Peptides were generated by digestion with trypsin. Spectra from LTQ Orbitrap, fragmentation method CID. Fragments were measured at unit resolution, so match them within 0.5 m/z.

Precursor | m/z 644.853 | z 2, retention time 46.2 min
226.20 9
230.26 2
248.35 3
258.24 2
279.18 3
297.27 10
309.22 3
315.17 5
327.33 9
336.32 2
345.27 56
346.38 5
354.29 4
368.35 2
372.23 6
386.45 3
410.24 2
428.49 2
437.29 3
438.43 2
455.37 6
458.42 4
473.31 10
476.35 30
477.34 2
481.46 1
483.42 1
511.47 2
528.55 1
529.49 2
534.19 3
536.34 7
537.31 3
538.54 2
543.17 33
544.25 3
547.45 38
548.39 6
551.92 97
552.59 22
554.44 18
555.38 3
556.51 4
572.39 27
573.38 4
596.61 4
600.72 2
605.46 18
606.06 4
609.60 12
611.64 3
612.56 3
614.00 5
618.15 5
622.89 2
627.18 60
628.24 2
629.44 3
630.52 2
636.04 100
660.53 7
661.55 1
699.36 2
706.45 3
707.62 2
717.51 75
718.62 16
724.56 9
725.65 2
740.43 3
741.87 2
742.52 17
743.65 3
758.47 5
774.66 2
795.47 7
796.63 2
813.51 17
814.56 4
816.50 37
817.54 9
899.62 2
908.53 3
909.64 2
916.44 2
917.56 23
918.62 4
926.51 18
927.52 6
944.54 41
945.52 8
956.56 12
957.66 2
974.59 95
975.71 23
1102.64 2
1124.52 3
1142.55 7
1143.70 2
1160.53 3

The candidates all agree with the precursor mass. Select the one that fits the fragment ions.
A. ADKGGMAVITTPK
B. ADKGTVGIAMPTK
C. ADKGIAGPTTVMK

(B)

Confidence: 0.99
Labelled peaks: y2-18 at 230.26, y2 at 248.35, b3-18 at 297.27, b3 at 315.17, y3-18 at 327.33, y3 at 345.27, b4-18 at 354.29, b4 at 372.23, b5-18 at 455.37, b5 at 473.31, y4 at 476.35, y4 13C at 477.34, y5 at 547.45, y5 13C at 548.39, y11(2+) at 551.92, b6-18 at 554.44, b6 at 572.39, b6 13C at 573.38, y12(2+) at 609.60, b7 at 629.44, b7 13C at 630.52, precursor-18(2+) at 636.04, y6 at 660.53, y6 13C at 661.55, y7 at 717.51, y7 13C at 718.62, b8-18 at 724.56, b8-18 13C at 725.65, b8 at 742.52, b8 13C at 743.65, b9-18 at 795.47, b9 at 813.51, b9 13C at 814.56, y8 at 816.50, y8 13C at 817.54, y9 at 917.56, y9 13C at 918.62, b10-18 at 926.51, b10 at 944.54, b10 13C at 945.52, y10-18 at 956.56, y10 at 974.59, y10 13C at 975.71